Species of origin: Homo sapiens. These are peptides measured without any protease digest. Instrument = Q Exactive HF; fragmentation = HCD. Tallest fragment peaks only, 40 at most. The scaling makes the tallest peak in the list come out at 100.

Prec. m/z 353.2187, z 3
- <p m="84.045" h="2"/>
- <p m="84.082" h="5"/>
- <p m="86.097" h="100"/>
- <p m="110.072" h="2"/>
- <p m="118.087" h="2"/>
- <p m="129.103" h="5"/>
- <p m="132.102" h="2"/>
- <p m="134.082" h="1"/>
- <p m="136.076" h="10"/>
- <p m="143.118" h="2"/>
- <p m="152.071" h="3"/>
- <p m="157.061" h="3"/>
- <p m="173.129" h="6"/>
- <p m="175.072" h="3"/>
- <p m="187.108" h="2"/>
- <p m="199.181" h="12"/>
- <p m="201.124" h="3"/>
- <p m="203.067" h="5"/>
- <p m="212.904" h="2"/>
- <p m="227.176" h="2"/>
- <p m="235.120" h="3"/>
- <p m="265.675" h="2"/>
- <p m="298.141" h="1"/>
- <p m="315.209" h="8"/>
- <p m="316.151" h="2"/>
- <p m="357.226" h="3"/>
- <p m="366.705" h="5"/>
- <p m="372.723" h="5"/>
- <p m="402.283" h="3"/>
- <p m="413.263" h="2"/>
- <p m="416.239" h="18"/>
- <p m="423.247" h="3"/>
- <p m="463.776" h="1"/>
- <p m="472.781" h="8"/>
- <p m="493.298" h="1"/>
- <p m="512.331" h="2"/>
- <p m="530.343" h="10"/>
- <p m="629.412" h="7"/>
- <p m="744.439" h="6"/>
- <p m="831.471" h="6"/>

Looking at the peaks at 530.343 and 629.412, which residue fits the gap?
A residue mass of 99.068, that of valine (V), matches the observed gap of 99.069.

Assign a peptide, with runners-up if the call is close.
ILSDVQRKV
Estimated probability: 99%

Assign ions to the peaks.
118.087: y1 +V; 402.283: y3 +RK; 530.343: y4 +Q; 265.675: y4++; 629.412: y5 +V; 315.209: y5++; 744.439: y6 +D; 372.723: y6++; 831.471: y7 +S; 416.239: y7++; 472.781: y8++ +L; 227.176: b2 +IL; 512.331: y4-H2O; 463.776: y8-H2O++; 199.181: a2; 173.129: internal-LS-CO; 175.072: internal-SD-CO; 201.124: internal-LS; 203.067: internal-SD; 298.141: internal-LSD-H2O; 316.151: internal-LSD; 413.263: internal-QRK; 84.045: immonium Q-NH3; 84.082: immonium K-NH3; 86.097: immonium L/I

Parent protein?
Enhancer of mRNA-decapping protein 4 (EDC4, Q6P2E9), residues 422 to 430.